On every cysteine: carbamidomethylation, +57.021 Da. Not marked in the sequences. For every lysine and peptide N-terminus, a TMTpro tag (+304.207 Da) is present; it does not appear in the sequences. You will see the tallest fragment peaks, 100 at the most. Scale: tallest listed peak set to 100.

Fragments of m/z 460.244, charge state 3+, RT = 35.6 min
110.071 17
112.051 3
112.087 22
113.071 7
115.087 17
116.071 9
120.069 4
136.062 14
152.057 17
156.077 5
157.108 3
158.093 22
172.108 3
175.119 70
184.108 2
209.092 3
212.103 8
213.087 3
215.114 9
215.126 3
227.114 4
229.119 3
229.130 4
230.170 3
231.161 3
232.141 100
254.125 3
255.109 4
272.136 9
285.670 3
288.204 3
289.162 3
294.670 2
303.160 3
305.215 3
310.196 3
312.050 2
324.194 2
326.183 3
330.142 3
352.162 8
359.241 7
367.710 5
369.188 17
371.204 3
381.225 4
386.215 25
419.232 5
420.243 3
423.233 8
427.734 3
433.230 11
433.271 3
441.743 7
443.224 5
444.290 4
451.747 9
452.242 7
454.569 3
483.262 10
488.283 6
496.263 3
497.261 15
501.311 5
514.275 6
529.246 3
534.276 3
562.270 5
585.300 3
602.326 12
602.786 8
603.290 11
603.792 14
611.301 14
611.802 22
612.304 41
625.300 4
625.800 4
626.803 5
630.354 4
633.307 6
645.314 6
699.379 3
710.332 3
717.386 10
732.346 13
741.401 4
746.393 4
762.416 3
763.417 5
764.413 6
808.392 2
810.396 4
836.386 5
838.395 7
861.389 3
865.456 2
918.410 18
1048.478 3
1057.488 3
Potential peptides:
#1 RGESMQPNR (0.99)
Chemical formula: C49[13C]7H96N18[15N]2O18S; Matched intensity: 34%; Bond coverage: 8 of 8; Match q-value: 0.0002; Source protein: Eukaryotic translation initiation factor 3 subunit G (EIF3G, O75821); Species: Homo sapiens; Precursor neutral mass: 1377.710 Da
Ion assignments:
* 175.119 = y1
* 386.215 = y3
* 158.093 = y1-NH3
* 112.087 = imm R-NH3
* 918.410 = y8
* 369.188 = y3-NH3
* 497.261 = b6++
* 732.346 = y6
* 433.230 = b5++
* 717.386 = b4-NH3
* 272.136 = y2-NH3
* 514.275 = y4
* 645.314 = y5
* 367.710 = b4++
* 501.311 = b2-NH3
* 630.354 = b3-NH3
* 231.161 = b1++
* 454.569 = precursor-NH3+++
* 861.389 = y7
* 289.162 = y2
* 496.263 = y4-H2O
* 157.108 = y1-H2O
* 305.215 = tag ion
* 865.456 = b5
* 324.194 = b3++

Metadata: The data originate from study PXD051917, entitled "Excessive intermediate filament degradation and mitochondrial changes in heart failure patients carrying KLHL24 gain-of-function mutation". The sample was sourced from Homo sapiens. Digestion was done with trypsin. Mass spectrometer Orbitrap Exploris 480, fragmentation HCD.